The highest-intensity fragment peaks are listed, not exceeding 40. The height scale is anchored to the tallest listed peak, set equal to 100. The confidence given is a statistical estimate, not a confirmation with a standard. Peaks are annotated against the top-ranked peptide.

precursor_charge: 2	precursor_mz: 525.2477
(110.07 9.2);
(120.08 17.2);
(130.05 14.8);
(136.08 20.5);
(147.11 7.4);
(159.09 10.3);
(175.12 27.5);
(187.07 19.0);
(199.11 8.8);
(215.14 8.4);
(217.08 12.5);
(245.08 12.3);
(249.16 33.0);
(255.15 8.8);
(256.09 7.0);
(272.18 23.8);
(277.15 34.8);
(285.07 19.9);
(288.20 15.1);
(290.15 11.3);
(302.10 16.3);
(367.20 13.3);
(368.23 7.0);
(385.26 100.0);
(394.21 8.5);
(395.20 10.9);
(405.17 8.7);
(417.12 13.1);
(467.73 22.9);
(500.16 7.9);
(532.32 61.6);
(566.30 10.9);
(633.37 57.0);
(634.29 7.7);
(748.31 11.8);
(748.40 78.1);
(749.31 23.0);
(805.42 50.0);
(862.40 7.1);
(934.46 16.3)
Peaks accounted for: 175.12 is y1+; 288.20 is y2+; 385.26 is y3+; 532.32 is y4+; 633.37 is y5+; 748.40 is y6+; 805.42 is y7+; 934.46 is y8+; 467.73 is y8++; 245.08 is b2+; 302.10 is b3+; 417.12 is b4+; 368.23 is y3-NH3+; 394.21 is y7-H2O++; 500.16 is b5-H2O+; 217.08 is a2+; 187.07 is EG internal; 120.08 is immonium F
Match: DEGDTFPLR, 0.99
Modified residues: none
Chemical formula: C45H68N12O17
Calculated monoisotopic mass: 1048.4825 Da
Error: -1.6 ppm
Matched intensity: 64%
Cleavages seen: 8 of 8
Species: Homo sapiens
Precursor neutral mass: 1048.481 Da
Peptide ends: one end was not made by the enzyme
Order not shown by the fragments: none

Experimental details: The biological source of the sample is Homo sapiens. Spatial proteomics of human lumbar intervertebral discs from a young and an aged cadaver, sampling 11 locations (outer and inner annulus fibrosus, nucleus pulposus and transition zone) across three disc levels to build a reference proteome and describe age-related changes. The sample: material: intervertebral disc; extract: 4M guanidine hydrochloride extract, tryptic peptides; fraction: high pH reversed-phase fraction 2. Proteins were digested with trypsin. The peptide ions were fragmented by HCD; the mass spectrometer was Orbitrap Fusion Lumos.